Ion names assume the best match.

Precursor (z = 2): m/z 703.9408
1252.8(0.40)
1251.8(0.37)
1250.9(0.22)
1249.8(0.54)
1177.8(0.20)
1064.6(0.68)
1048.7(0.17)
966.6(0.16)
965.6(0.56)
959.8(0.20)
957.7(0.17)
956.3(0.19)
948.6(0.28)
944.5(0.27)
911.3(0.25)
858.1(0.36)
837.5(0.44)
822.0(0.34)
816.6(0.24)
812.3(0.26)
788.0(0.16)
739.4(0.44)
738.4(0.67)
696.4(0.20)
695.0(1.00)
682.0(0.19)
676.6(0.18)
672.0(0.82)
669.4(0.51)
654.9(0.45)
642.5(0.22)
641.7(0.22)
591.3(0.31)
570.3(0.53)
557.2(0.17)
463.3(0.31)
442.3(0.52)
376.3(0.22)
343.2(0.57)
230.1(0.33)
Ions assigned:
695.0 → precursor-H2O++
1064.6 → y7
738.4 → y4
343.2 → b1
965.6 → y6
570.3 → b3
442.3 → b2
669.4 → b4
837.5 → y5
463.3 → y2
591.3 → y3
948.6 → y6-NH3
944.5 → b6
816.6 → b5
376.3 → y1
966.6 → y6 iso1
Matches:
1) (+229.16)-LVQVFQSK(+229.16)	99%
Modified residues: a TMT 6/10/11-plex tag on the N-terminus and a TMT 6/10/11-plex tag on K8 | Formula: C60[13C]8H113N13[15N]2O16 | Precursor error: -2.0 ppm | Bond coverage: 7 of 7 | From protein: Adenylate cyclase type 6 (ADCY6, O43306) | Position in protein: 122-129 | Precursor neutral mass: 1405.867 Da

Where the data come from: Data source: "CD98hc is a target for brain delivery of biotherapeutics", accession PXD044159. Source organism: Homo sapiens. The proteins were cleaved with trypsin. Measured on Orbitrap Fusion (CID). MS2 resolution: low (0.5 m/z tolerance).